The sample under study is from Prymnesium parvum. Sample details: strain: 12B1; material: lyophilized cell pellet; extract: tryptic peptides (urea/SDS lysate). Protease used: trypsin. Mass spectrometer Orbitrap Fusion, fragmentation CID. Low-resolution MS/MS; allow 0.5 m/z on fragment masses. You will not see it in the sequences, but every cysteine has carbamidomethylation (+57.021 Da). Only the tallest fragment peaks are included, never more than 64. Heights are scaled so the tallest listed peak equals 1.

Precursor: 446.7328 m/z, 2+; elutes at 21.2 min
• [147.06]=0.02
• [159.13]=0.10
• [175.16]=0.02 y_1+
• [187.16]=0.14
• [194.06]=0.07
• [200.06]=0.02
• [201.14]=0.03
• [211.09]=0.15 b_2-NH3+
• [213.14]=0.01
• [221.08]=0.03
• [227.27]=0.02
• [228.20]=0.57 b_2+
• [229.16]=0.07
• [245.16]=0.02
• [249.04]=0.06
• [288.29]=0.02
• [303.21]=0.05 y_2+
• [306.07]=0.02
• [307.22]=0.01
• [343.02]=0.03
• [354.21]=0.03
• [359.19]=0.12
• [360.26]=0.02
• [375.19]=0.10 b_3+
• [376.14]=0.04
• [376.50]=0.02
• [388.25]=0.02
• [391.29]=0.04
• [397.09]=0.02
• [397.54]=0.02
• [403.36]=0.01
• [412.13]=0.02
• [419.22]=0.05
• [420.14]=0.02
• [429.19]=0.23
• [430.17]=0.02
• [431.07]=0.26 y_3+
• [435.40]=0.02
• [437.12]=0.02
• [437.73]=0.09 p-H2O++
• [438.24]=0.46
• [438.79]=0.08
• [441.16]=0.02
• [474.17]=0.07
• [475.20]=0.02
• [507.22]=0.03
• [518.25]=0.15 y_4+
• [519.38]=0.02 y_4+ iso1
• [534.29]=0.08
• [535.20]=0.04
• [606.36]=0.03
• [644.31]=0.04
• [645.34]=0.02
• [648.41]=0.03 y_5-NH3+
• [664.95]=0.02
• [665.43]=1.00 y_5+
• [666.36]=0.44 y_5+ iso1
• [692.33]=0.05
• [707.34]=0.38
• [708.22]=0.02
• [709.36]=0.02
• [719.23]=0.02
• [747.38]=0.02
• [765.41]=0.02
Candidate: VQFSQQR - high
Mods: none; Chemical formula: C38H61N13O12; Intensity explained: 51%; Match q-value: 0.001; Species: Prymnesium parvum; Measured neutral mass: 891.451 Da